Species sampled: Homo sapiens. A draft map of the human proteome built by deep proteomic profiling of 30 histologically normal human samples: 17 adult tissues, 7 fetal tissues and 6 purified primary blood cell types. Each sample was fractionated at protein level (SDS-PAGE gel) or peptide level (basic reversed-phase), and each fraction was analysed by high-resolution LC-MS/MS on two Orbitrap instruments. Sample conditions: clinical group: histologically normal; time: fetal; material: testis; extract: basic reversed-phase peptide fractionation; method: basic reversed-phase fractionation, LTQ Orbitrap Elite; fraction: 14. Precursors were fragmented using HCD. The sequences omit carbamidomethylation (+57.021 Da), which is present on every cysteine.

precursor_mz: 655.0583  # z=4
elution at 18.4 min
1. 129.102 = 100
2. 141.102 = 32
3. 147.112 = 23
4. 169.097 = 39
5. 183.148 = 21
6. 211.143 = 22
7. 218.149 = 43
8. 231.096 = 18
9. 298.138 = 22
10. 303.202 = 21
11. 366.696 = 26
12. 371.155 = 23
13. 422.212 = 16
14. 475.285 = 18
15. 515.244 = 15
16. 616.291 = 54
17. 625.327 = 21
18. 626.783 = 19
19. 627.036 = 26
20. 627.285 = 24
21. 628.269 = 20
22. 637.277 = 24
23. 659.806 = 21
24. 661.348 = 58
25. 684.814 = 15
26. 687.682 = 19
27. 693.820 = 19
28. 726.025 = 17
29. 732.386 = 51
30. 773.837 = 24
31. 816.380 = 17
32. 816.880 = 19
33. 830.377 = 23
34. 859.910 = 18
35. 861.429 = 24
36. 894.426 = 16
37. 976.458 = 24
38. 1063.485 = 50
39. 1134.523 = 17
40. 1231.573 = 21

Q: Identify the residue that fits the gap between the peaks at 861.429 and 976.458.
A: Measured gap 115.029 versus residue mass 115.027: a match to aspartate (D).

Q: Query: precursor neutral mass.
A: 2616.204 Da, i.e. (m/z − 1.00728) × 4.

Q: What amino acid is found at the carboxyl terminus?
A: The residue is lysine (K).

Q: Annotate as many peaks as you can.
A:
y1-H2O: 129.10
y6: 661.35
y12^2: 616.29
y7: 732.39
y10: 1063.49
y2: 218.15
internal PA: 169.10
internal PA-CO: 141.10
y24^4 isotope: 627.04
y7^2: 366.70
y9: 976.46
y24^4 2nd isotope: 627.29
y8: 861.43
internal PASD: 371.16
y1: 147.11
b2: 211.14
internal PAE: 298.14
a2: 183.15
y12: 1231.57
y13^2: 659.81
b13^2: 693.82
y24^4: 626.78
internal ET: 231.10
y4: 475.29
y11: 1134.52
y8-H2O^2: 422.21
b13-H2O^2: 684.81

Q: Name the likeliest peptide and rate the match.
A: LPAENGETKTEESPASDEAGEKEAK
P(correct): 0.99